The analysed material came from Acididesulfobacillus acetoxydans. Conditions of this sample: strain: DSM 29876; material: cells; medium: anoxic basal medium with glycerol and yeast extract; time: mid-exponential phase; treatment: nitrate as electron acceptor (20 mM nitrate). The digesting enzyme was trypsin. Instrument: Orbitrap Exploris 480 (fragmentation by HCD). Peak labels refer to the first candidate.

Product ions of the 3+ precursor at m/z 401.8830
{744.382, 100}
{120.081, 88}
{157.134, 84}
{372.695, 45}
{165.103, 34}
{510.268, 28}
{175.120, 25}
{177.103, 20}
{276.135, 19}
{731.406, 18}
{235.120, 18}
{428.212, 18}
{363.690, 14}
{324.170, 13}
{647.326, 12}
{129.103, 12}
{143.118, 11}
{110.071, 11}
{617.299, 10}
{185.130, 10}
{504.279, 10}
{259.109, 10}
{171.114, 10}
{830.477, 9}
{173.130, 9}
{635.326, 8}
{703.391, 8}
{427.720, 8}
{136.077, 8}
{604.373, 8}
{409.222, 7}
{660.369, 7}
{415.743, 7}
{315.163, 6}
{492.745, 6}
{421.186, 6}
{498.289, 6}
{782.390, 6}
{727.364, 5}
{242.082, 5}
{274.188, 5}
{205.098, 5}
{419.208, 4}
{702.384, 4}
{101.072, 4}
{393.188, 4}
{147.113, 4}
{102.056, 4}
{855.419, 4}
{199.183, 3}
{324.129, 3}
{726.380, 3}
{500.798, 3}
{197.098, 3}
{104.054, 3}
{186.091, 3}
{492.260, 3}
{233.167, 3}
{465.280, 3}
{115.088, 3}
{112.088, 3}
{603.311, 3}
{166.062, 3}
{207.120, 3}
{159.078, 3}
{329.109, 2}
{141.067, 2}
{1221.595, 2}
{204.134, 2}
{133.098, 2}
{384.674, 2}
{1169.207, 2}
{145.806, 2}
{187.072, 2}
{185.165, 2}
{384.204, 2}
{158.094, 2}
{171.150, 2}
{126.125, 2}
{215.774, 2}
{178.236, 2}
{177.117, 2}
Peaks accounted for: imm Q at 101.072; imm H at 110.071; imm R-17 at 112.088; imm F at 120.081; a_2 at 157.134; y_1-17 at 158.094; y_1 at 175.120; b_2 at 185.130; int PH at 235.120; int FQ at 276.135; y_5-18(2+) at 315.163; y_5(2+) at 324.170; y_6-18(2+) at 363.690; y_6(2+) at 372.695; y_3 at 409.222; y_7-18(2+) at 427.720; y_7-17(2+) at 428.212; y_4-18 at 492.260; y_4 at 510.268; y_5 at 647.326; y_6-18 at 726.380; y_6-17 at 727.364; y_6 at 744.382; y_7-17 at 855.419
Sequence: AIFQPHTFSR, probability 0.99
Modifications: none; Calculated monoisotopic mass: 1202.6196 Da; Intensity explained: 62%; Backbone bonds with an ion: 6 of 9; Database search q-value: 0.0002; Protein match: UDP-N-acetylmuramate--L-alanine ligase (murC, A0A8S0W226); Residues: 361-370; Organism: Acididesulfobacillus acetoxydans; Observed mass: 1202.627 Da; Residues the ladder does not order: A1-I2, F3-Q4, F8-S9